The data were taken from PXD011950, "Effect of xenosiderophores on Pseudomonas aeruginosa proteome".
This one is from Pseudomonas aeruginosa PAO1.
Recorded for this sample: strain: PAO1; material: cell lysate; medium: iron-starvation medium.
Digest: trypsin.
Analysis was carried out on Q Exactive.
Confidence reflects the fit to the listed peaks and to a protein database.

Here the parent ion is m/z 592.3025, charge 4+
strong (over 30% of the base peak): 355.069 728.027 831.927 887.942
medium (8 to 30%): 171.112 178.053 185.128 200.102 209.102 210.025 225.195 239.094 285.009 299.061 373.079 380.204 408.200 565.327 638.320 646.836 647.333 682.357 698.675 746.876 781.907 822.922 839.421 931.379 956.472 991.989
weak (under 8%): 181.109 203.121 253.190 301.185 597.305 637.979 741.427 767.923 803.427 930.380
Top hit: AIAQAHPDELERLGFAAGSMGPK
Posterior probability: 90%
Other contenders: none close
Modifications: none
Molecular formula: C103H164N30O32S
Calculated monoisotopic mass: 2365.1849 Da
Error: -1.7 ppm
Bond coverage: 7 of 22
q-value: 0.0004
Stretches of unproven order: A1-I2, A3-Q4, E9-M20, G21-K23
Peak annotations:
301.185  y3+
781.907  y15++
839.421  y16++
887.942  y17++
956.472  y18++
637.979  y18+++
991.989  y19++
728.027  y21+++
185.128  b2+
200.102  internal AAG
408.200  internal AQAH